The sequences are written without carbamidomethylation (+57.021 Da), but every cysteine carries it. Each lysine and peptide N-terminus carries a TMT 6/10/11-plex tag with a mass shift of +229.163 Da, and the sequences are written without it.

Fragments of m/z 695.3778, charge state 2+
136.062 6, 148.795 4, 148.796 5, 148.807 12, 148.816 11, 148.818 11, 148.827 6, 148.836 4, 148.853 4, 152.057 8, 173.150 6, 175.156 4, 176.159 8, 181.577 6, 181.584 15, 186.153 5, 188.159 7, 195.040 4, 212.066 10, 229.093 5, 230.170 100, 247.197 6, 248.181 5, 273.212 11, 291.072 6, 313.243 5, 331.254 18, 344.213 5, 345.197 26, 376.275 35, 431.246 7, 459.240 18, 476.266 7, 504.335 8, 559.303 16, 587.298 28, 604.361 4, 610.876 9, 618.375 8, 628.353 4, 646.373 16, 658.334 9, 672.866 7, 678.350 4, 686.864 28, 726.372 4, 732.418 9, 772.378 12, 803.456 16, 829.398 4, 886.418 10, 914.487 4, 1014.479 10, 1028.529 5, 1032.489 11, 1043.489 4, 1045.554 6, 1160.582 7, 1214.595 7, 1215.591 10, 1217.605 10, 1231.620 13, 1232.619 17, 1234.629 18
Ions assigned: 230.170 (whole tag), 345.197 (b1), 376.275 (y1), 431.246 (a2), 459.240 (b2), 504.335 (y2), 559.303 (a3), 587.298 (b3), 618.375 (y3), 658.334 (b4), 686.864 (parent-NH3^2+), 732.418 (y4), 772.378 (b5), 803.456 (y5), 886.418 (b6), 914.487 (y6-NH3), 1014.479 (b7), 1028.529 (y7-NH3), 1045.554 (y7)
Proposed peptide: DNQANNQK
Estimated confidence: near certain, 99%
Mods: only the fixed ones | Monoisotopic mass: 1388.7414 Da | Intensity explained: 50% | Cleavages seen: 7 of 7 | Neutral mass: 1388.741 Da

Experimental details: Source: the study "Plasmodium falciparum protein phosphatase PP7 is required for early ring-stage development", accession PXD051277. Derived from Plasmodium falciparum 3D7. Saponin-lysed schizont pellets, urea lysis, LysC/trypsin digestion, TMT10plex labelling and pooling, SMOAC (TiO2 then Fe-NTA) phosphopeptide enrichment, basic reversed-phase fractionation; Orbitrap Eclipse with HCD MS2 or SPS-MS3 acquisition. The sample: strain: 3D7 DiCre PP7-HA:loxP; material: schizonts (saponin-lysed parasite pellet); medium: RPMI 1640 with Albumax II in human erythrocytes; extract: SMOAC phosphopeptide enrichment, basic reversed-phase fractionation; tmt channels: vehicle (DMSO) vs rapamycin-induced PP7 disruption, 5 each; fraction: fraction 4. Peptides were generated by digestion with trypsin. The measurements used Orbitrap Eclipse as the mass spectrometer and HCD for fragmentation.